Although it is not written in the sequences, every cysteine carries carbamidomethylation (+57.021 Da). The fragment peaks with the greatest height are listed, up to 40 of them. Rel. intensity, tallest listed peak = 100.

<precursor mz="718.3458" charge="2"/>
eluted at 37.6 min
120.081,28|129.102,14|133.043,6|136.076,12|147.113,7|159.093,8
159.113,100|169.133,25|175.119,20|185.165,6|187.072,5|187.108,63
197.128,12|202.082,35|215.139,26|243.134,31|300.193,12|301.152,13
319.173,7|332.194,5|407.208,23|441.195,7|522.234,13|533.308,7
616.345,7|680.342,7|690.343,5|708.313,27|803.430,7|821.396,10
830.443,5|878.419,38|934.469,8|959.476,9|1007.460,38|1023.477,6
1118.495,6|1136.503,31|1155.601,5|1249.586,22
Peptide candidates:
- SVLEEGLWDTMR 99%
Mods: none
Error: -3.0 ppm
Protein: CD63 antigen (CD63, A0A8V0ZSG5)
Residues: 157-168
Precursor neutral mass: 1434.677 Da
Matched peaks:
120.081,28 "?"|129.102,14 "?"|133.043,6 "?"|136.076,12 "?"|147.113,7 "?"|159.093,8 "imm. W"
159.113,100 "a2"|169.133,25 "?"|175.119,20 "y1"|185.165,6 "?"|187.072,5 "int. EG"|187.108,63 "b2"
197.128,12 "?"|202.082,35 "?"|215.139,26 "int. LE-CO"|243.134,31 "int. LE"|300.193,12 "b3"|301.152,13 "?"
319.173,7 "?"|332.194,5 "?"|407.208,23 "y3"|441.195,7 "?"|522.234,13 "y4"|533.308,7 "?"
616.345,7 "?"|680.342,7 "?"|690.343,5 "?"|708.313,27 "y5"|803.430,7 "?"|821.396,10 "y6"
830.443,5 "?"|878.419,38 "y7"|934.469,8 "?"|959.476,9 "?"|1007.460,38 "y8"|1023.477,6 "?"
1118.495,6 "y9-H2O"|1136.503,31 "y9"|1155.601,5 "?"|1249.586,22 "y10"

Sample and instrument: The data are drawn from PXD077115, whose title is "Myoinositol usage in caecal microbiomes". Taxon: Gallus gallus. The peptides result from digestion with trypsin. These are HCD spectra acquired on Q Exactive HF.